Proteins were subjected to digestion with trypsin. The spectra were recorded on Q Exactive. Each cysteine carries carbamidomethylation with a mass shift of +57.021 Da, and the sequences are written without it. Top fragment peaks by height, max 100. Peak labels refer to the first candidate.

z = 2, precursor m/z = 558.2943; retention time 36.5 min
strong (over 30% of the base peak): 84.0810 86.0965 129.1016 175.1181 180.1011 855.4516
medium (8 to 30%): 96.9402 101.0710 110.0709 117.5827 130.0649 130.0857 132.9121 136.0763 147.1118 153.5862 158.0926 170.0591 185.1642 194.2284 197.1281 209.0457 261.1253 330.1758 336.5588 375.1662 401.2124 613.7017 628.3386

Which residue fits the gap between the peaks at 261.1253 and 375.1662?
The separation is 114.0409, consistent with asparagine (N) at residue mass 114.0429.

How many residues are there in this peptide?
9 residues.

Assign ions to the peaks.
{"y1 +R": 175.12, "y3 +PE": 401.21, "y5 +QV": 628.34, "b2 +LM(ox)": 261.13, "b3 +N": 375.17, "y1-NH3": 158.09, "b2-CH4SO": 197.13, "imm. L/I": 86.10, "imm. Q": 101.07}

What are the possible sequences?
LM(ox)NLQVPER - 0.99

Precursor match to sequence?
That is an error of -5.8 ppm, since the calculated m/z is 558.2975.